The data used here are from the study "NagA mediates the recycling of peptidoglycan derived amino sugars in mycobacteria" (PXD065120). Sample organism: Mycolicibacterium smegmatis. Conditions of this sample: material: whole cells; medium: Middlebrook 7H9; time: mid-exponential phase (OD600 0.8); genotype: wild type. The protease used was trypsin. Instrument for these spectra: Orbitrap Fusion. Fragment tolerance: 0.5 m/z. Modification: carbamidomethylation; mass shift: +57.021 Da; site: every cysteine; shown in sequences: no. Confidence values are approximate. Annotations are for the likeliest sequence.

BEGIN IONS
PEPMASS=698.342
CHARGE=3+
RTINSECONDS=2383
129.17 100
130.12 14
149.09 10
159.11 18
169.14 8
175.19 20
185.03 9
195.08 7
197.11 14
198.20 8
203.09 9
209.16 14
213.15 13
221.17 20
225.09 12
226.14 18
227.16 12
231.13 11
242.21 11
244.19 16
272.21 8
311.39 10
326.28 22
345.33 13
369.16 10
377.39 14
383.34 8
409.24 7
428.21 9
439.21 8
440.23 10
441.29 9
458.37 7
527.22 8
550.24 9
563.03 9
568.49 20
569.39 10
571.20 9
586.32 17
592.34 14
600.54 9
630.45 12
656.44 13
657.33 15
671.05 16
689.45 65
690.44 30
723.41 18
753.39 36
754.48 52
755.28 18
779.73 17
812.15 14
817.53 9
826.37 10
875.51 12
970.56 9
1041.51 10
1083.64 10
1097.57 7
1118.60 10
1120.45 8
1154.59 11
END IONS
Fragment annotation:
754.48 y12^2
753.39 y6
326.28 b3-H2O
175.19 y1
159.11 immonium W
586.32 b5
671.05 b11^2
377.39 y6^2
213.15 b2-H2O
656.44 y5 or y10^2
875.51 y14^2
231.13 b2
203.09 a2
1097.57 b9
Ranking:
1. ETIKNPVEWDKPYNM(+15.99)GR, confident
PTMs: oxidation on M15
Backbone bonds with an ion: 6 of 16
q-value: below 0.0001
Order not shown by the fragments: E1-T2, K4-N5, P6-W9, D10-K11, P12-G16